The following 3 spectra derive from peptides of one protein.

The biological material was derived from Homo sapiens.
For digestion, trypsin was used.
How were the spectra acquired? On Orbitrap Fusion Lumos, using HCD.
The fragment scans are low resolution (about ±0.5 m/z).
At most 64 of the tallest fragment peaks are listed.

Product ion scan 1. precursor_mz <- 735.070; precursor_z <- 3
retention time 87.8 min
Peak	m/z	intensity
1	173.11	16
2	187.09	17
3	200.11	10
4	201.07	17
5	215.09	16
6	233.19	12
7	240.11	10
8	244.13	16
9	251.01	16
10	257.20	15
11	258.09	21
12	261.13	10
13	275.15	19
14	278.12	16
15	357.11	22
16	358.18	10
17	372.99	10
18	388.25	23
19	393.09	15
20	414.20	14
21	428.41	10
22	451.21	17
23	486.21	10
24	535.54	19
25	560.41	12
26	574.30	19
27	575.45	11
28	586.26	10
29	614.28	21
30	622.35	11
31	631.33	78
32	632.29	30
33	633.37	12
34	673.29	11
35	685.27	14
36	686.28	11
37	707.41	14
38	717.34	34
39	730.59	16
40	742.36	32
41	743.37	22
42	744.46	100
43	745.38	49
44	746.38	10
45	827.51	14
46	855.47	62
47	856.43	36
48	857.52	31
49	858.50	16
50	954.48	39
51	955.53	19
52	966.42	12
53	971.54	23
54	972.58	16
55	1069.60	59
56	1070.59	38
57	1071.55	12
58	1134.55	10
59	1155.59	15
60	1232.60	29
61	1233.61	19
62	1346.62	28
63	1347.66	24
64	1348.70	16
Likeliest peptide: SLIHYAGIVDYNIIGWLQK (0.99)
Identified fragments:
a2	173.11
b2	201.07
y2-H2O	257.20
y2-NH3	258.09
y2	275.15
y3	388.25
b8^2	428.41
b4	451.21
y8^2	486.21
b10^2	535.54
y4	574.30
a5	586.26
b5	614.28
y5	631.33
y5 M+1	632.29
b6	685.27
b13^2	730.59
b7	742.36
y6	744.46
y6 M+1	745.38
b8	855.47
b8 M+1	856.43
y7	857.52
y7 M+1	858.50
b9	954.48
b9 M+1	955.53
y8	971.54
y8 M+1	972.58
b10	1069.60
b10 M+1	1070.59
y9	1134.55
b11	1232.60
b11 M+1	1233.61
b12	1346.62
b12 M+1	1347.66

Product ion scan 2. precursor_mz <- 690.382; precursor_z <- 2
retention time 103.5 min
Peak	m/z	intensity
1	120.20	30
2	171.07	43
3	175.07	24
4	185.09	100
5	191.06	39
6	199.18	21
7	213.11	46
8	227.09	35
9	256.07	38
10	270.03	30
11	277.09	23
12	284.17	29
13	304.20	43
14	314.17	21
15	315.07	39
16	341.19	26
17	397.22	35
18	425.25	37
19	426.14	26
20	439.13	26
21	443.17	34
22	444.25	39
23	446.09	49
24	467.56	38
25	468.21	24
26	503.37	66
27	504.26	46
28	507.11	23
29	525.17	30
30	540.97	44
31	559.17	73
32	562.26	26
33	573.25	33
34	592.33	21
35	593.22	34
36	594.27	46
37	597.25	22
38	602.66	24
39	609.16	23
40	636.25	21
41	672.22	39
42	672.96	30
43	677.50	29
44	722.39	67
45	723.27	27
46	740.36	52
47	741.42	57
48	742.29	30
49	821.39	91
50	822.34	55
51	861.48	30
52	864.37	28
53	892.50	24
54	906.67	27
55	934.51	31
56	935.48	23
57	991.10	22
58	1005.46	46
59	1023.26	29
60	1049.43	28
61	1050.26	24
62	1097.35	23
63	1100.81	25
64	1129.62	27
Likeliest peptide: VIQYFAVIAAIGD (0.99)
Identified fragments:
a2	185.09
y2	191.06
b2	213.11
y3	304.20
b3	341.19
y5	446.09
y6	559.17
b6	722.39
b6 M+1	723.27
b7	821.39
b7 M+1	822.34
b8	934.51
b8 M+1	935.48
b9	1005.46

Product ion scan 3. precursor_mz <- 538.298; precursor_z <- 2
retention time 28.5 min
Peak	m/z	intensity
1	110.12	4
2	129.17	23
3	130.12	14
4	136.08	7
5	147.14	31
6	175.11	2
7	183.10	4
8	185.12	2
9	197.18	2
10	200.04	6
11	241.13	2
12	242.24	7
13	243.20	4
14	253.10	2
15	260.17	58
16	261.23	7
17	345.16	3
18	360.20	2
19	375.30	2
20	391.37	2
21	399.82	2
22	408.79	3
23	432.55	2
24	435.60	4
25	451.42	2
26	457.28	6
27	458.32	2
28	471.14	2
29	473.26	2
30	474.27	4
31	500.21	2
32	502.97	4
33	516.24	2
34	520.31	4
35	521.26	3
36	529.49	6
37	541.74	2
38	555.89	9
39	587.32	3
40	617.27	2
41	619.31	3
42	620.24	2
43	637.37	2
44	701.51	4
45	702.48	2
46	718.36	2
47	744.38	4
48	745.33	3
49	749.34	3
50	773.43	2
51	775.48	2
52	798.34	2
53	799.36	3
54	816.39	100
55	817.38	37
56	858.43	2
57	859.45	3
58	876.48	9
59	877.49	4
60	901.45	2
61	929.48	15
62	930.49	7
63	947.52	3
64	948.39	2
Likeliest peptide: AQTRPFDLK (0.99)
Identified fragments:
y1-H2O	129.17
y1	147.14
b2-NH3	183.10
b2	200.04
y2-H2O	242.24
y2	260.17
b4	457.28
b4 M+1	458.32
y5	619.31
b6	701.51
b6 M+1	702.48
b7-H2O	798.34
b7-NH3	799.36
b7	816.39
b7 M+1	817.38
y7-H2O	858.43
y7-NH3	859.45
y7	876.48
y7 M+1	877.49
b8	929.48
b8 M+1	930.49

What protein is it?
Myosin-7 (MYH7, P12883).